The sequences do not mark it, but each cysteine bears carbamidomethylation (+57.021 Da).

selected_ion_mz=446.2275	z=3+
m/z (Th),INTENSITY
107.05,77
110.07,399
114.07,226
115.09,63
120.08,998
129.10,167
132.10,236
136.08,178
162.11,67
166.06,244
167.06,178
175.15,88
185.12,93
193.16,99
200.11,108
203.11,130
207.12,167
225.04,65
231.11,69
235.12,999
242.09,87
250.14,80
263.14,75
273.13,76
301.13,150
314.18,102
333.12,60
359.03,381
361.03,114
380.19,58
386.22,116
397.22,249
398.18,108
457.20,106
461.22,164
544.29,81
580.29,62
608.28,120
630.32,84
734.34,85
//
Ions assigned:
110.07 → Imm-H
120.08 → Imm-F
132.10 → y1
136.08 → Imm-Y
231.11 → b4²⁺
314.18 → b3
333.12 → internal NAM[Oxidation]
397.22 → b4-CH4SO
398.18 → internal PHY
461.22 → b4
544.29 → b5-CH4SO
580.29 → a5
608.28 → b5
630.32 → y5
Putative peptide: KNAM[Oxidation]FVPHYTL
Confidence in the match: moderate, 65%
Also possible: n/a
Neutral mass: 1335.661 Da

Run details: Proteins were cut into peptides with trypsin.